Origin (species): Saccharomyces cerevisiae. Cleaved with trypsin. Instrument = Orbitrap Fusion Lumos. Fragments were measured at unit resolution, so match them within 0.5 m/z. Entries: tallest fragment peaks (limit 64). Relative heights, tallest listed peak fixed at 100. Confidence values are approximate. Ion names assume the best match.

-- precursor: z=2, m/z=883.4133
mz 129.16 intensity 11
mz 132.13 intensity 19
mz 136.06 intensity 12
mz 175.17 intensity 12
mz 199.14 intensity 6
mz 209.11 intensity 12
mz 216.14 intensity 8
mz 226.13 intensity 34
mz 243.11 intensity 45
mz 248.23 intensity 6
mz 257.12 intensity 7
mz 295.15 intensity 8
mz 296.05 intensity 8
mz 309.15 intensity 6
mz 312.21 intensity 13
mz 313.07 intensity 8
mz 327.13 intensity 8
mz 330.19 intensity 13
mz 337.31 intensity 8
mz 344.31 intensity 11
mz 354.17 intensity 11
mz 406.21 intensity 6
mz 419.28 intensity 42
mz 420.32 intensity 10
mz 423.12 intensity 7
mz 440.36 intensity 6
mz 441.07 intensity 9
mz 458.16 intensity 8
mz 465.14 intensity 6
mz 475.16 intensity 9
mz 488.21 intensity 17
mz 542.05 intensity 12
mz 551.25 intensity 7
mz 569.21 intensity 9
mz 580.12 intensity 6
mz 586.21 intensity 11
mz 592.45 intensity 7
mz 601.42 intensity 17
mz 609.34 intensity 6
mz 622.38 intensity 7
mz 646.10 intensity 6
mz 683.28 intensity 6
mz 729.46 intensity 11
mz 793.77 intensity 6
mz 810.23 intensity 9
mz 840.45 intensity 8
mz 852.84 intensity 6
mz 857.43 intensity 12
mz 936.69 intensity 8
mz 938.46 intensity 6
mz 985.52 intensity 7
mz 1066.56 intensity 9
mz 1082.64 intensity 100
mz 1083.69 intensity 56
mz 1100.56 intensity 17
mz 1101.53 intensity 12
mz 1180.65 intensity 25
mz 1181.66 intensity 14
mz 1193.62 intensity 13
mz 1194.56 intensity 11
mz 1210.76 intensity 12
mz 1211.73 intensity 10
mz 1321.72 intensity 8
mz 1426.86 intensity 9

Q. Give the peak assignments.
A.
175.17 → y1 +R
419.28 → y3 +PF
243.11 → b2 +NQ
330.19 → b3 +S
458.16 → b4 +Q
683.28 → b6 +QP
488.21 → y4-98
601.42 → y5-98
729.46 → y6-98
857.43 → y7-98
938.46 → y7-17
985.52 → y8-98
1066.56 → y8-17
1082.64 → y9-98
1210.76 → y10-98
226.13 → b2-17
312.21 → b3-18
440.36 → b4-18
441.07 → b4-17
542.05 → y9-98(2+) or y8(2+)
569.21 → y4-17 or b5-17
586.21 → y4 or b5
1180.65 → b10 or y9
420.32 → y3+i
1211.73 → y10-98+i

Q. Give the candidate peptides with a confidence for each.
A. NQSQQPQQQLS[Phospho]PFR
P(correct): 99%

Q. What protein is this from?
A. Protein SSD1 (SSD1, P24276), residues 276 to 289.

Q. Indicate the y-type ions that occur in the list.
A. y1 and y3.

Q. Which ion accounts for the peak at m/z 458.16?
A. The peak at m/z 458.16 is assigned to b4, which represents the first 4 residues (NQSQ), charge 1+.

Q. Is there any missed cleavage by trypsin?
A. No site was missed.